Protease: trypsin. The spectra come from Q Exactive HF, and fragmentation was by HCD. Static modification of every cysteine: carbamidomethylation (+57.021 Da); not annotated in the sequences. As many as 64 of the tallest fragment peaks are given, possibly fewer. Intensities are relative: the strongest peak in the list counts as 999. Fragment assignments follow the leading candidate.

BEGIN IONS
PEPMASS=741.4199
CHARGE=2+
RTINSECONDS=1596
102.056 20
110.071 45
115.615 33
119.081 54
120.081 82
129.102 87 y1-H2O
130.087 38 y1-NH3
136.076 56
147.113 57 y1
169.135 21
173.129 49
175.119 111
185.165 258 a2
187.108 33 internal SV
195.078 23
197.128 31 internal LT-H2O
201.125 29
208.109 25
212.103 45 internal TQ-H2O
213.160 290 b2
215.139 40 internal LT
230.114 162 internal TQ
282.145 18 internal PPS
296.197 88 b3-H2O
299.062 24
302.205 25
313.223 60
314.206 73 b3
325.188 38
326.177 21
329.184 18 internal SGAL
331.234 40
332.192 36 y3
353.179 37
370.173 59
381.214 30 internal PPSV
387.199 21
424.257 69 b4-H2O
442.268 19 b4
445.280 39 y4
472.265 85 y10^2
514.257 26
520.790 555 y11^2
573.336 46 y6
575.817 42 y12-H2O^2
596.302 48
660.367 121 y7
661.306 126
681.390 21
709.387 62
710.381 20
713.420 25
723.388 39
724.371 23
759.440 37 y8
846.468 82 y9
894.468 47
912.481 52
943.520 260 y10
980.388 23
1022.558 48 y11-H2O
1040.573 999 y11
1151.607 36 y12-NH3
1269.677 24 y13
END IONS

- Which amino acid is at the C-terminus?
  K = lysine.

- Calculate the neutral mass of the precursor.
  1480.825 Da [(m/z − 1.00728) × 2].

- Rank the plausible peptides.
  VLTQPPSVSGALGQK
Confidence: high

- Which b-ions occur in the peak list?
  b2, b3 and b4.

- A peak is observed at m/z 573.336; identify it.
  The peak at m/z 573.336 is the ion y6, which here means the last 6 residues (GALGQK), charge 1+.

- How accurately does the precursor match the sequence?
  Calculation gives m/z 741.4197, hence an error of +0.2 ppm.